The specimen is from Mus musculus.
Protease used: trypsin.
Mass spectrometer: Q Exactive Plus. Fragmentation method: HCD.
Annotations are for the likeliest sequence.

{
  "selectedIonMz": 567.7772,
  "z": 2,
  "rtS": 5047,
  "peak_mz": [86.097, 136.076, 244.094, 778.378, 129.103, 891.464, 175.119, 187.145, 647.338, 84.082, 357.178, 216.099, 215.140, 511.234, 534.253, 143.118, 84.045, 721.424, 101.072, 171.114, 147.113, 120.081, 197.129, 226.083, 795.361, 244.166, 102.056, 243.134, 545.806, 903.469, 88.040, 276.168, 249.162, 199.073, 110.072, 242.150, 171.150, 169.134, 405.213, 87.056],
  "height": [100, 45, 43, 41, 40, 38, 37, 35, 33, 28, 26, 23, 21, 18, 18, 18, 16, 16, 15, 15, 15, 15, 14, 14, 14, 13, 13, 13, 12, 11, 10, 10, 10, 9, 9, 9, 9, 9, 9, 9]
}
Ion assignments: 175.119 [y_1] | 276.168 [y_2] | 405.213 [y_3] | 534.253 [y_4] | 647.338 [y_5] | 778.378 [y_6] | 891.464 [y_7] | 244.094 [b_2] | 357.178 [b_3] | 226.083 [b_2-H2O] | 87.056 [a_1] | 216.099 [a_2] | 215.140 [internal EL-CO] | 243.134 [internal EL] | 84.045 [immonium E-H2O] | 86.097 [immonium L/I] | 102.056 [immonium E]
Assignment: NELMLEETR
Match confidence: 0.99
Alternatives: none in contention
Modifications: none
Chemical formula: C46H79N13O18S
Monoisotopic mass: 1133.5387 Da
Intensity explained: 54%
Bond coverage: 7 of 8
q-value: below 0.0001
Protein: DDB1- and CUL4-associated factor 6 (Dcaf6, Q9DC22)
Residues: 825-833
Organism: Mus musculus
Residues the ladder does not order: N1-E2